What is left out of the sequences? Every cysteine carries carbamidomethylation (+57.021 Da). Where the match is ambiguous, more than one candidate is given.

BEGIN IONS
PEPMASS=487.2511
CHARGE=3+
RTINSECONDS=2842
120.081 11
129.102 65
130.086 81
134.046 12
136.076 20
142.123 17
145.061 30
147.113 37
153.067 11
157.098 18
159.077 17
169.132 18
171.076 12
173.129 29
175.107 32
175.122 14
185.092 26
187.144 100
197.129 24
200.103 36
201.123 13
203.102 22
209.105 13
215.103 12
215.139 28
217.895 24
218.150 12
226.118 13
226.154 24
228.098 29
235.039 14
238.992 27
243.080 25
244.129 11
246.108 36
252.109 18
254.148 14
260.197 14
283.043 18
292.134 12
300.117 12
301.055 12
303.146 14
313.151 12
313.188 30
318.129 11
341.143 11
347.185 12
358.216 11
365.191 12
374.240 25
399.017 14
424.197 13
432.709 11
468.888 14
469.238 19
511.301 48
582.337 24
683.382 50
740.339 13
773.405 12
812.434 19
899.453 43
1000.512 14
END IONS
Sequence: SGTLTTSETAHNLK [99%]
Mods: none
Monoisotopic mass: 1458.7314 Da
Precursor error: +0.0 ppm
Matched intensity: 39%
Cleavages seen: 11 of 13
Organism: Aspergillus fumigatus
Matched peaks: 129.102 -> y1-H2O, 130.086 -> y1-NH3, 145.061 -> b2, 147.113 -> y1, 228.098 -> b3-H2O, 246.108 -> b3, 260.197 -> y2, 300.117 -> int TSE-H2O, 318.129 -> int TSE, 365.191 -> int HNL, 374.240 -> y3, 424.197 -> int TAHN, 511.301 -> y4, 582.337 -> y5, 683.382 -> y6, 812.434 -> y7, 899.453 -> y8, 1000.512 -> y9

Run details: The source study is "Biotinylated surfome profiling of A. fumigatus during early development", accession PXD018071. The biological material was derived from Aspergillus fumigatus CEA10. Conditions of this sample: strain: CEA10; extract: SDS buffer extract. Digestion was done with trypsin. Tandem mass spectra were obtained on Q Exactive HF.